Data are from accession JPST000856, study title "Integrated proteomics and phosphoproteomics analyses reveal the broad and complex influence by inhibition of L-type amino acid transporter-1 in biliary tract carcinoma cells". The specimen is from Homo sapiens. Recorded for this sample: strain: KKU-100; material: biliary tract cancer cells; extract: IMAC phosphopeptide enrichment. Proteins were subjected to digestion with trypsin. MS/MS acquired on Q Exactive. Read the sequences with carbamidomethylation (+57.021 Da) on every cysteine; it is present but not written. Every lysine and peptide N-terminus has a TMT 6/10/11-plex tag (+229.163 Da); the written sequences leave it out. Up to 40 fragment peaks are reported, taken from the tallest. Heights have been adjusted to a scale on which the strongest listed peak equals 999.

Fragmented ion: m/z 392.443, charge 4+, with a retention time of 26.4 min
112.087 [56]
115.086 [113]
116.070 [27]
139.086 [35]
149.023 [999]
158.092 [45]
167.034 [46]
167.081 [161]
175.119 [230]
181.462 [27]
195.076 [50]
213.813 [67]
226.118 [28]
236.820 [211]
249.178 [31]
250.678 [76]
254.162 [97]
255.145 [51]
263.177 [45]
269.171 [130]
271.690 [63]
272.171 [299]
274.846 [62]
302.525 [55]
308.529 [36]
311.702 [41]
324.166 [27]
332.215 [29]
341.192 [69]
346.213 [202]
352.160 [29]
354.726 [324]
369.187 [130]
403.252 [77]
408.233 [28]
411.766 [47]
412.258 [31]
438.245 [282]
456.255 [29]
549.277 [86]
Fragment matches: {"b4-H3PO4^2+": 354.726, "y2": 272.171, "y4-H3PO4": 438.245, "y1": 175.119, "y2-H2O": 254.162, "b5-H3PO4^2+": 403.252, "y3-H3PO4": 341.192, "b3^3+": 213.813, "b2^2+": 271.690, "immonium R-NH3": 112.087, "y2-NH3": 255.145, "b2-NH3^2+": 263.177, "y1-NH3": 158.092, "b3-NH3^2+": 311.702, "b2^3+": 181.462}
Leading candidate: RRPS(ph)PQPS(ph)PR, confident
Calculated mass: 1565.7432 Da
Backbone bonds with an ion: 4 of 9
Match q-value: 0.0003
Source protein: Serine/arginine repetitive matrix protein 2 (SRRM2, Q9UQ35)
Taxon: Homo sapiens
Measured neutral mass: 1565.743 Da
Order not shown by the fragments: R1-R2, S4-S8